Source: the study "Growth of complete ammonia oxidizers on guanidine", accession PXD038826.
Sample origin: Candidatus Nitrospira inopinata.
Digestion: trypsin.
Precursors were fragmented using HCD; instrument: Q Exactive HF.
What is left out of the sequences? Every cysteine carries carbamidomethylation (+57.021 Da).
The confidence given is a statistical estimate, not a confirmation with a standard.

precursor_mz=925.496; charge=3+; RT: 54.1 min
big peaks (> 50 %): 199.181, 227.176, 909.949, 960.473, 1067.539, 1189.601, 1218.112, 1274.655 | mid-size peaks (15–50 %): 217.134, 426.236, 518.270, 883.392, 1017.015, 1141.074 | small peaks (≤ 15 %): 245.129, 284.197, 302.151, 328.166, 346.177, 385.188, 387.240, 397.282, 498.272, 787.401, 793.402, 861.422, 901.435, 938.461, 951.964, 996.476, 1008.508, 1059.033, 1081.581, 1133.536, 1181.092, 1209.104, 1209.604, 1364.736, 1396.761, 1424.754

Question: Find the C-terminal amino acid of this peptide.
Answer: Arginine, written R.

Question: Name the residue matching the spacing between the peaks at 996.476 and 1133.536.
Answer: Taking the difference yields 137.060, in agreement with histidine (H), residue mass 137.059.

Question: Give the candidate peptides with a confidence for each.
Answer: LILGPFTLTPGFRVEHISYDQTNR, 99%

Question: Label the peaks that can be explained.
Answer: 199.18 -> a2, 217.13 -> internal PF-28, 227.18 -> b2, 245.13 -> internal PF, 284.20 -> internal ILG, 302.15 -> internal GPF, 328.17 -> internal PFT-18, 346.18 -> internal PFT, 397.28 -> b4, 518.27 -> y4, 861.42 -> y14^2, 883.39 -> y7, 901.44 -> y15-17^2, 909.95 -> y15^2, 951.96 -> y16-17^2, 960.47 -> y16^2, 996.48 -> y8, 1008.51 -> y17-17^2, 1017.02 -> y17^2, 1059.03 -> y18-17^2, 1067.54 -> y18^2, 1133.54 -> y9, 1141.07 -> y19^2, 1181.09 -> y20-17^2, 1189.60 -> y20^2, 1209.10 -> y21-18^2, 1209.60 -> y21-17^2, 1218.11 -> y21^2, 1274.66 -> y22^2

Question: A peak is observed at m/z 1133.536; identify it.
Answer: Identity of m/z 1133.536: y9 - the last 9 residues (HISYDQTNR), charge 1+.

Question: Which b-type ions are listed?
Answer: b2 and b4.

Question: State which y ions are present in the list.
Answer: y4, y7, y8, y9, y14, y15, y16, y17, y18, y19, y20, y21 and y22.